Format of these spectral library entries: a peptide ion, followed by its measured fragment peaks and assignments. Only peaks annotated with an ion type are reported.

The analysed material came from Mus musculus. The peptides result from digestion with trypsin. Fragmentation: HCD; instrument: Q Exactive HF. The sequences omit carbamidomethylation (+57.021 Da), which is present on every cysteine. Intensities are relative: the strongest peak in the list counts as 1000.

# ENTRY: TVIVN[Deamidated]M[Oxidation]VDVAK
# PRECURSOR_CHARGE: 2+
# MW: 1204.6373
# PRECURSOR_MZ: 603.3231
mass/charge I(rel)      Annotation
129.102     684         y1-H2O
130.086     303         y1-NH3
147.112     497         y1
173.128     1000        a2
183.113     77          b2-H2O
201.123     556         b2
317.219     80          y3
729.378     104         y7-CH4SO
757.379     272         b7-NH3
793.380     156         y7
892.442     109         y8
1005.528    75          y9
Reliability: 98%

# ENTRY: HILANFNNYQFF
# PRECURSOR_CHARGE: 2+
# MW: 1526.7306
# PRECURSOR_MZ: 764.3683
mass/charge I(rel)      Annotation
120.080     1000        F immonium
136.075     406         Y immonium
166.085     138         y1
223.154     191         a2
229.092     23          internal-NN
248.138     29          internal-QF-CO
251.149     172         b2
262.118     35          internal-NF
276.133     32          internal-QF
292.128     66          internal-YQ
313.152     148         y2
346.222     96          b3-H2O
364.232     79          b3
423.201     45          y3-H2O
435.271     85          b4
454.222     27          b8-NH3²⁺
462.736     37          b8²⁺
535.756     21          b9-NH3²⁺
544.267     34          b9²⁺
549.312     130         b5
696.381     84          b6
810.420     66          b7
896.464     12          a8
907.435     41          b8-NH3
924.466     142         b8
1070.502    28          b9-NH3
1215.584    46          b10
Reliability: 99%

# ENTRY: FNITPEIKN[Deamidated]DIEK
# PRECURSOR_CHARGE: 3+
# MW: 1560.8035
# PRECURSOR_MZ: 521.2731
mass/charge I(rel)      Annotation
120.081     1000        F immonium
129.102     271         y1-H2O
130.086     143         y1-NH3
147.112     213         y1
187.144     40          internal-IT-CO
197.127     47          internal-IT-H2O
199.107     101         internal-TP
200.139     114         internal-NI-CO
201.124     52          internal-DI-CO
215.138     67          internal-IT
227.102     168         internal-PE
228.134     50          internal-NI
229.117     35          internal-DI
234.125     47          a2
245.094     57          b2-NH3
258.144     76          y2-H2O
262.118     144         b2
276.156     47          y2
328.151     38          internal-TPE
340.187     50          internal-PEI
389.238     48          y3
504.265     84          y4
543.786     195         y9²⁺
594.308     50          y10²⁺
601.281     41          y5-H2O
619.291     157         y5
698.332     34          internal-PEIKN[Deamidated]D
747.385     91          y6
860.471     72          y7
989.520     40          y8
1086.564    115         y9
Reliability: 99%

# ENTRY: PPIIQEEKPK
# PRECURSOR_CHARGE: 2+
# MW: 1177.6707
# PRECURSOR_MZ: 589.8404
mass/charge I(rel)      Annotation
129.102     1000        y1-H2O
130.086     327         y1-NH3
147.112     769         y1
226.154     216         y2-H2O
244.165     578         y2
308.197     159         b3
421.280     107         b4
541.318     202         y9²⁺
678.385     99          b6
758.403     102         y6
807.424     92          b7
871.488     202         y7
935.510     326         b8
1081.620    155         y9
Reliability: 99%

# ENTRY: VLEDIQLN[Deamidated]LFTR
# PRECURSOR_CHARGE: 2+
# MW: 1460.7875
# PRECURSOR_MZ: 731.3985
mass/charge I(rel)      Annotation
120.081     577         F immonium
175.119     316         y1
185.164     1000        a2
201.123     273         internal-DI-CO
213.159     515         b2
215.138     89          internal-LE-CO
229.118     155         internal-DI
242.149     145         internal-IQ
243.132     91          internal-LE
245.076     147         internal-ED
276.168     49          y2
342.201     65          b3
358.159     303         internal-LED
423.232     77          y3
457.226     254         b4
536.317     393         y4
651.347     288         y5
764.433     395         y6
874.470     58          y7-H2O
875.463     63          y7-NH3
892.488     573         y7
1005.566    246         y8
1103.578    58          y9-NH3
1120.586    378         y9
1231.623    51          y10-H2O
1249.644    526         y10
Reliability: 99%

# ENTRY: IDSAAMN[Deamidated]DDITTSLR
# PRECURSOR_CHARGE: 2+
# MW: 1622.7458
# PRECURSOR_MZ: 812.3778
mass/charge I(rel)      Annotation
131.081     181         internal-SA-CO
159.076     363         internal-SA
175.118     771         y1
201.122     856         a2
203.065     88          internal-DS
215.138     192         internal-IT
229.118     796         b2
230.113     332         internal-SAA
256.092     496         internal-DSA-H2O
274.101     482         internal-DSA
288.202     98          y2
298.139     477         b3-H2O
316.147     387         b3
345.139     578         internal-DSAA
369.176     208         b4-H2O
375.232     182         y3
476.281     243         y4
577.331     442         y5
690.414     521         y6
805.435     386         y7
920.462     400         y8
1035.487    1000        y9
1166.530    992         y10
1237.567    731         y11
1308.599    193         y12
1395.631    205         y13
1510.681    80          y14
Reliability: 99%